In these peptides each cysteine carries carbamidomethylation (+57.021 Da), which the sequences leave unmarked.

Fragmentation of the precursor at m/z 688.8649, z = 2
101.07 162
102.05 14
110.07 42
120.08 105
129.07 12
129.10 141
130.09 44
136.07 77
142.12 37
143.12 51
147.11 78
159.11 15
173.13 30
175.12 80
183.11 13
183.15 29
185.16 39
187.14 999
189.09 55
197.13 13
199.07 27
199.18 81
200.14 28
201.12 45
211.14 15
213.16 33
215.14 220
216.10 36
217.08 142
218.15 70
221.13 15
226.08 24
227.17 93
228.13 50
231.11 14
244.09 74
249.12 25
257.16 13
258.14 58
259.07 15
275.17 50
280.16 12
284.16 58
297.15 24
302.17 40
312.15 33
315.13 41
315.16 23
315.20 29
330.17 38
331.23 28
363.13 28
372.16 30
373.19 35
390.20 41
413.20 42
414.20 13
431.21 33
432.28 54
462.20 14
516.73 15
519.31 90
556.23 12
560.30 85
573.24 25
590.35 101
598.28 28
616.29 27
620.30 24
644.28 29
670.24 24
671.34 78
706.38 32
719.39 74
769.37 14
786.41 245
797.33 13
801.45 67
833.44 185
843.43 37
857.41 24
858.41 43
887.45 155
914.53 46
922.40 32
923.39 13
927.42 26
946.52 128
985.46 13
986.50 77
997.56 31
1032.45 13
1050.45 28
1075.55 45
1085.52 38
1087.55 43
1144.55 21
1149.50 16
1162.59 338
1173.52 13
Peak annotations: y1 = 147.11, y2 = 218.15, y3 = 331.23, y4 = 432.28, y5 = 519.31, y6 = 590.35, y7 = 719.39, y8 = 833.44, y9 = 946.52, y10 = 1075.55, y11 = 1162.59, b2 = 215.14, b3 = 302.17, b4 = 431.21, b8 = 858.41, y1-H2O = 129.10, y1-NH3 = 130.09, y2-H2O = 200.14, y2-NH3 = 201.12, b2-H2O = 197.13, b3-H2O = 284.16, b4-H2O = 413.20, b7-H2O = 769.37, a2 = 187.14, ST internal = 189.09, SE-H2O internal = 199.07, NE-CO internal = 216.10, SE internal = 217.08, NE-H2O internal = 226.08, LN internal = 228.13, NE internal = 244.09, ISE-H2O internal = 312.15, NEA internal = 315.13, ISE internal = 330.17, E immonium = 102.05
Top candidate: TISELNEASTIAK, 99%
Mods: none
Share of listed intensity explained: 56%
Bond coverage: 11 of 12
Protein match: Uncharacterized protein (MEDL_21196, A0A8S3RE56)
Location: 187-199
Organism: Mytilus edulis
Precursor neutral mass: 1375.715 Da
Order not fixed by the main ion series: T1-I2

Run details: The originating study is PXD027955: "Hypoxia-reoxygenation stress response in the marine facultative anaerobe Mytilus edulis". Sample source (organism): Mytilus edulis. Recorded for this sample: material: digestive gland mitochondria; extract: phosphoprotein enrichment; treatment: normoxic control. Digest: trypsin. Instrument for these spectra: Q Exactive.